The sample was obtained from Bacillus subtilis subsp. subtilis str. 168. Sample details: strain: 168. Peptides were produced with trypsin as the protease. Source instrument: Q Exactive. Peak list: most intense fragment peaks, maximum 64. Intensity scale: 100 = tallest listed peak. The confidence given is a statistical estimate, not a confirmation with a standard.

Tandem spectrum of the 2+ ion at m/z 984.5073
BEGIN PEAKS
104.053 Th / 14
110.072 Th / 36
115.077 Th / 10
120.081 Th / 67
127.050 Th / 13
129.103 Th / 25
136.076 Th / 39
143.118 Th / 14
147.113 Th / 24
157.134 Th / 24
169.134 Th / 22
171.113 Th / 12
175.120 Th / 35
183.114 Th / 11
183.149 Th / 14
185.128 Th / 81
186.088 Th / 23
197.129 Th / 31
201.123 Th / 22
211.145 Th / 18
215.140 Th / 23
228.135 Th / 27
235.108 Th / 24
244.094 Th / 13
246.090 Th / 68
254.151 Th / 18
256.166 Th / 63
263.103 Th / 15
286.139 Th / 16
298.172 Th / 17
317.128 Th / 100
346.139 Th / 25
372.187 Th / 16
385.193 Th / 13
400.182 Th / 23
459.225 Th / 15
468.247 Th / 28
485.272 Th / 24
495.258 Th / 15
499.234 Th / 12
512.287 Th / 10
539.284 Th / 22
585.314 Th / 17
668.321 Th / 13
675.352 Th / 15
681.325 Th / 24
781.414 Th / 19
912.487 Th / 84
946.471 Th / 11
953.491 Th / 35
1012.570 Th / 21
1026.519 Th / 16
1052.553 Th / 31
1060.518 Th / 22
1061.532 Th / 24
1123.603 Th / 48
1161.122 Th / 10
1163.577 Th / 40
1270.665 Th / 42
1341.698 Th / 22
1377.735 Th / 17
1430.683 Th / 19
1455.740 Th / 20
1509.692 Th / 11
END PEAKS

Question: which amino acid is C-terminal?
K = lysine.

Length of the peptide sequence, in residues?
Residue count: 20.

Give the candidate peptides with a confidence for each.
N[Deamidated]GLGGLNAFAVTAIEAAYSK
Match probability: 95%
Runners-up: nothing close

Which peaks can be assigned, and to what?
y1 147.11, y4 468.25, y5 539.28, y6 668.32, y7 781.41, y9 953.49, y10 1052.55, y11 1123.60, y12 1270.67, y13 1341.70, y14 1455.74, b3 286.14, b5 400.18, y1-H2O 129.10, b6-H2O 495.26, b8-NH3 681.33, a5 372.19, GLG internal 228.14, F immonium 120.08, Y immonium 136.08

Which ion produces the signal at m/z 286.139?
That's b3 at m/z 286.139, in other words the first 3 residues (NGL), charge 1+.

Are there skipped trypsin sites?
No, none.

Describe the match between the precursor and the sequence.
The computed m/z is 984.5073; the error is therefore 0.0 ppm.

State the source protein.
Cystathionine beta-lyase PatB (patB, Q08432), residues 264 to 283.